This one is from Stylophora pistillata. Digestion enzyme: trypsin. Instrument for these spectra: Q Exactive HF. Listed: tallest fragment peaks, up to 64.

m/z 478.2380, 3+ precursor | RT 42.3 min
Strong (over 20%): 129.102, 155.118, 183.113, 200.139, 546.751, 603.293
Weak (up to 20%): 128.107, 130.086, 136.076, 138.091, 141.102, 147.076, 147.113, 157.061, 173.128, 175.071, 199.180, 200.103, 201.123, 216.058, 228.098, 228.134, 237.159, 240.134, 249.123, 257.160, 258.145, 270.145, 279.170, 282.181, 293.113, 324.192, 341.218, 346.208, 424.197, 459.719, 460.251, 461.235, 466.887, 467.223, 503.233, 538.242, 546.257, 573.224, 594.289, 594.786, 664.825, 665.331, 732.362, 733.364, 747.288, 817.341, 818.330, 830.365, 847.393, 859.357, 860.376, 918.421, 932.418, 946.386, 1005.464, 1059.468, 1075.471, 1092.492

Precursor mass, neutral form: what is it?
1431.692 Da; that is (m/z − 1.00728) times 3.

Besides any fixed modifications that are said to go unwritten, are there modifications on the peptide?
Yes, the peptide bears deamidation on N7 and deamidation on N10.

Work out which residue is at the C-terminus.
Residue: lysine (K).

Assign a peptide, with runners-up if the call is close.
NLLSSAN[Deamidated]RDN[Deamidated]AQK (confidence 0.98)

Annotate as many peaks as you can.
- 200.139: a2
- 546.751: y10(2+)
- 183.113: int. LS-H2O
- 603.293: y11(2+)
- 129.102: y1-H2O
- 228.134: b2
- 147.113: y1
- 173.128: int. LS-CO
- 130.086: y1-NH3
- 503.233: y9(2+)
- 341.218: b3
- 1005.464: y9
- 258.145: y2-NH3
- 346.208: y3
- 201.123: int. LS
- 424.197: y7(2+)
- 847.393: y7
- 594.786: y11-NH3(2+)
- 918.421: y8
- 1092.492: y10
- 459.719: y8(2+)
- 147.076: int. SS-CO
- 257.160: y2-H2O
- 594.289: y11-H2O(2+)
- 138.091: y2(2+)
- 175.071: int. SS
- 830.365: y7-NH3
- 324.192: b3-NH3
- 200.103: int. AQ
- 538.242: y10-NH3(2+)
- 157.061: int. SS-H2O
- 461.235: y4
- 732.362: y6
- 1075.471: y10-NH3